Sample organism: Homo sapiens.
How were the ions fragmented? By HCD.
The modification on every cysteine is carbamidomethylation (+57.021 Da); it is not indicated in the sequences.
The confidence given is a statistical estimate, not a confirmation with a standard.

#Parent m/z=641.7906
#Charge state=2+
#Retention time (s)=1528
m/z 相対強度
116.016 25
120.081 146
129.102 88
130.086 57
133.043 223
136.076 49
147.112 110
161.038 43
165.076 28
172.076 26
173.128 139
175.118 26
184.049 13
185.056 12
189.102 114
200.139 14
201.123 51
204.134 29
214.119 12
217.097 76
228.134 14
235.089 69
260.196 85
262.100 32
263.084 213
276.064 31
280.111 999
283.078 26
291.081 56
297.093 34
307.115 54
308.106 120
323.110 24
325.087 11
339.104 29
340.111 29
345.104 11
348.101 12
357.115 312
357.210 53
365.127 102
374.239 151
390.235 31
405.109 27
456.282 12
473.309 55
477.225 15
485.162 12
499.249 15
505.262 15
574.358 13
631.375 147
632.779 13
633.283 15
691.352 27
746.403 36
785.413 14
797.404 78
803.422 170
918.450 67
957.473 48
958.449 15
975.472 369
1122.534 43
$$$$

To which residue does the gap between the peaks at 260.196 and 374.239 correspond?
A residue mass of 114.043, that of asparagine (N), matches the observed gap of 114.043.

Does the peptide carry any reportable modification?
None.

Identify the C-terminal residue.
Lysine, symbol K.

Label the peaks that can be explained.
147.112 (y1), 260.196 (y2), 374.239 (y3), 473.309 (y4), 574.358 (y5), 631.375 (y6), 746.403 (y7), 803.422 (y8), 918.450 (y9), 975.472 (y10), 1122.534 (y11), 308.106 (b2), 365.127 (b3), 129.102 (y1-H2O), 130.086 (y1-NH3), 357.210 (y3-NH3), 456.282 (y4-NH3), 785.413 (y8-H2O), 958.449 (y10-NH3), 133.043 (a1), 280.111 (a2), 632.779 (precursor-H2O²⁺), 173.128 (internal TV-CO), 200.139 (internal NL-CO), 201.123 (internal TV), 214.119 (internal VN), 228.134 (internal NL), 345.104 (internal GDGD), 120.081 (immonium F), 633.283 (precursor-H2O²⁺+i)

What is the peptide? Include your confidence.
1) CFGDGDGTVNLK | 99%